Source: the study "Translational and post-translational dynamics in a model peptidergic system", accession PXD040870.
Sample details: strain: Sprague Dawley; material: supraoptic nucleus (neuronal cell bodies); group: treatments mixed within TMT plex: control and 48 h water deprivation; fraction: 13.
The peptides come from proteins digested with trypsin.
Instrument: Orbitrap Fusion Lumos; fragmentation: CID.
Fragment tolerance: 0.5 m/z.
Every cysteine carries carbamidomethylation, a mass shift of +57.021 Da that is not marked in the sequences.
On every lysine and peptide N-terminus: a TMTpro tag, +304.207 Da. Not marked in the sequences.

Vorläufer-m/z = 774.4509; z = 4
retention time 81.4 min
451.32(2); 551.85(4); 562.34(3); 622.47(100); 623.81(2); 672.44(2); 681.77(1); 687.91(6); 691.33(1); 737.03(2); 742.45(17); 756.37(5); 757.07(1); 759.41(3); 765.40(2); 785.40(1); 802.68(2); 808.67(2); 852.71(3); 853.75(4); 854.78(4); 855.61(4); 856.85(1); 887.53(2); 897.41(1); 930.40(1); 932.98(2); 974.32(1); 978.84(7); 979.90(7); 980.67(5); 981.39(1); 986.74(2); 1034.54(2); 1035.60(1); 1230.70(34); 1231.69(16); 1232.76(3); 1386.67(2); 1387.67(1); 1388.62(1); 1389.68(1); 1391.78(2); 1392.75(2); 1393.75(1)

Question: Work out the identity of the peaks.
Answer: y6 at 672.44 | y7 +S at 759.41 | y9 +FQ at 1034.54 | y11 +PV at 1230.70 | b2 +QE at 562.34 | b8+++ at 622.47 | y7-NH3 at 742.45 | y9 isotope at 1035.60 | y11 isotope at 1231.69

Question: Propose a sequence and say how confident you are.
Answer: QEEKPKPDPVFQSPSTVLR [0.99]

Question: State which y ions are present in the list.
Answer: y6, y7, y9 and y11.

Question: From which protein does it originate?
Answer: Eukaryotic translation initiation factor 4 gamma, 3 (Eif4g3, A0A8I6A378), residues 409 to 427; number of other genes with the same peptide: 1.